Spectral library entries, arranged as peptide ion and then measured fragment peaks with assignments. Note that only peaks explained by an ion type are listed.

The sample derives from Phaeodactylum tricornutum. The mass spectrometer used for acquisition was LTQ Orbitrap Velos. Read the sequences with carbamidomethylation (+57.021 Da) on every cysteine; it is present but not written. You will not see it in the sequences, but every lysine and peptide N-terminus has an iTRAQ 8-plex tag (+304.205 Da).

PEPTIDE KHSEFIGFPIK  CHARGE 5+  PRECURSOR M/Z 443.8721
  (321.204, 51) [b3+++]
  (331.230, 83) [y3++]
  (358.216, 48) [int. FPI]
  (364.219, 311) [b4+++]
  (369.260, 41) [b1++]
  (413.242, 411) [b5+++]
  (437.788, 58) [b2++]
  (450.937, 84) [b6+++]
  (451.316, 732) [y1+]
  (469.943, 637) [b7+++]
  (481.302, 26) [b3++]
  (545.825, 236) [b4++]
  (564.400, 145) [y2+]
  (618.861, 32) [y8-H2O++]
  (619.359, 358) [b5++]
  (661.455, 39) [y3+]
  (675.903, 88) [b6++]
  (704.412, 1000) [b7++]
ID confidence: firm, 99%

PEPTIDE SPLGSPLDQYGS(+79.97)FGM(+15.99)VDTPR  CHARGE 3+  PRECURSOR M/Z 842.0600
  (136.075, 209) [imm Y]
  (175.119, 157) [y1+]
  (272.171, 447) [y2+]
  (326.170, 171) [int. PLD]
  (373.220, 307) [y3+]
  (392.243, 355) [b1+]
  (454.230, 272) [int. PLDQ]
  (488.245, 271) [y4+]
  (532.744, 225) [y10-H3PO4++]
  (587.318, 263) [y5+]
  (602.376, 216) [b3+]
  (614.275, 210) [y11-H3PO4++]
  (659.399, 176) [b4+]
  (728.419, 548) [b5-H2O+]
  (746.432, 1000) [b5+]
  (791.369, 528) [y7+]
  (809.409, 225) [parent-H3PO4+++]
  (889.874, 191) [y15++]
  (956.568, 277) [b7+]
  (1064.481, 833) [y10-H3PO4+]
  (1071.596, 447) [b8+]
  (1162.464, 277) [y10+]
  (1199.652, 468) [b9+]
  (1227.546, 394) [y11-H3PO4+]
ID confidence: firm, 99%

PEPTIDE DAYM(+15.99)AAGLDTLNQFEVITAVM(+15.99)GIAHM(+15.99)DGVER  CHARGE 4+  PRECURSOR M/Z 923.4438
  (136.076, 136) [imm Y]
  (217.082, 180) [int. DT]
  (243.108, 155) [int. NQ]
  (420.236, 155) [b1+]
  (460.251, 356) [y4+]
  (491.274, 338) [b2+]
  (654.338, 688) [b3+]
  (727.853, 166) [y14-CH4SO++]
  (759.858, 205) [y14++]
  (784.398, 171) [y15-CH4SO++]
  (801.373, 427) [b4+]
  (816.397, 161) [y15++]
  (859.373, 207) [y7+]
  (866.415, 146) [y8-CH4SO+]
  (872.410, 530) [b5+]
  (930.402, 323) [y8+]
  (943.448, 598) [b6+]
  (1000.469, 1000) [b7+]
  (1003.982, 131) [y18++]
  (1004.491, 207) [y18++ isotope]
  (1036.525, 179) [y10-CH4SO+]
  (1100.515, 233) [y10+]
  (1113.555, 281) [b8+]
  (1125.040, 267) [y20++]
  (1183.552, 262) [y11-CH4SO+]
  (1228.586, 238) [b9+]
  (1247.532, 143) [y11+]
  (1282.630, 136) [y12-CH4SO+]
  (1454.704, 206) [y14-CH4SO+]
  (1518.719, 217) [y14+]
  (1631.799, 128) [y15+]
ID confidence: firm, 99%